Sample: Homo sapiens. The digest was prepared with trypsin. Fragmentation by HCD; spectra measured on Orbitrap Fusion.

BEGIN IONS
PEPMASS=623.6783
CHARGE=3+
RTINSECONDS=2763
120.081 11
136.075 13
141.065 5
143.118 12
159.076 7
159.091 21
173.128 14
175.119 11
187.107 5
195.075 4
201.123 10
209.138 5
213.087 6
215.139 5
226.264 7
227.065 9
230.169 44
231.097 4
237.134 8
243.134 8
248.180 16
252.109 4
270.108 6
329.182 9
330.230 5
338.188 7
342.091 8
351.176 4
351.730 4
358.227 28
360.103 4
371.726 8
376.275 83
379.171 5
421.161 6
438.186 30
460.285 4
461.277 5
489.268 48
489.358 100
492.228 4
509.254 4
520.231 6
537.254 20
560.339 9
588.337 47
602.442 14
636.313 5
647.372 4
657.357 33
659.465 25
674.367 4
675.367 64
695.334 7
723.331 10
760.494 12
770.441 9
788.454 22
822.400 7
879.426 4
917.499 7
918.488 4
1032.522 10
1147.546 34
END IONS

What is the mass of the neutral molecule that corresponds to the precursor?
A neutral mass of 1868.013 Da follows from (m/z − 1.00728) × 3.

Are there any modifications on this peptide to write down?
Yes. Present: a TMT 6/10/11-plex tag on K14.

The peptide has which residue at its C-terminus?
Lysine (K)

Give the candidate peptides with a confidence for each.
  WNHVWVGTETGILK[TMT6plex] (confidence 0.99)

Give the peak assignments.
159.09 is Imm-W, 230.17 is intact tag, 351.18 is internal-NHV, 376.28 is y1, 421.16 is b3-NH3, 438.19 is b3, 489.36 is y2, 520.23 is b4-NH3, 537.25 is b4, 602.44 is y3, 659.47 is y4, 695.33 is a5, 723.33 is b5, 822.40 is b6, 879.43 is b7

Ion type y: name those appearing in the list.
y1, y2, y3 and y4.

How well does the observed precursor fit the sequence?
We calculate m/z 623.6789, so the error is -0.9 ppm.

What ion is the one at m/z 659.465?
At m/z 659.465: y4, corresponding to the last 4 residues (GILK), charge 1+.

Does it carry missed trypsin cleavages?
Count: 0.